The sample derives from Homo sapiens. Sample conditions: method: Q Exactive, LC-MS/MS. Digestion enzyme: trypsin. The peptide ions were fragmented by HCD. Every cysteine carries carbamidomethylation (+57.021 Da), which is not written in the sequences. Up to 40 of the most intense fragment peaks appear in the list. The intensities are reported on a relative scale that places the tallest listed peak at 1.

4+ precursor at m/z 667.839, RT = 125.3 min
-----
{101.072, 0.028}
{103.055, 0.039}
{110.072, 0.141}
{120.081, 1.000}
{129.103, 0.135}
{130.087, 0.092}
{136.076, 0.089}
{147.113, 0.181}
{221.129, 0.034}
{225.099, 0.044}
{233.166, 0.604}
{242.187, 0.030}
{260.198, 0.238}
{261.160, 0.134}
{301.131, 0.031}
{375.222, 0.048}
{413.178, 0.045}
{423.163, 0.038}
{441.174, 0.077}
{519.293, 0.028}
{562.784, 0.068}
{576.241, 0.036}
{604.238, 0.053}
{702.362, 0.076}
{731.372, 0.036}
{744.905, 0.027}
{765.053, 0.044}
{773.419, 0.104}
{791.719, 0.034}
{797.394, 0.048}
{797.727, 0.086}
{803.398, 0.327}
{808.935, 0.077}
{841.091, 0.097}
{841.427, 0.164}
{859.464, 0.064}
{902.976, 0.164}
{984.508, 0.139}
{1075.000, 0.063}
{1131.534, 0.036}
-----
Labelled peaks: 147.113 y1+ | 260.198 y2+ | 375.222 y3+ | 744.905 y13++ | 773.419 y14++ | 808.935 y15++ | 859.464 y16++ | 902.976 y17++ | 984.508 y18++ | 702.362 y19+++ | 731.372 y20+++ | 765.053 y21+++ | 803.398 y22+++ | 841.091 y23+++ | 261.160 b2+ | 129.103 y1-H2O+ | 130.087 y1-NH3+ | 242.187 y2-H2O+ | 233.166 a2+ | 225.099 SH internal | 301.131 HY internal | 441.174 DTSH internal | 101.072 Q immonium | 110.072 H immonium | 120.081 F immonium | 136.076 Y immonium | 841.427 y23+++ 13C
Matches:
1. FLDTSHYSTAGSSSVREINLQDIK	confident
Modifications: none | Chemical formula: C115H182N32O41 | Calculated monoisotopic mass: 2667.3140 Da | Share of listed intensity explained: 87% | Protein match: Exocyst complex component 4 (EXOC4, Q96A65) | Order not fixed by the main ion series: S12-Q21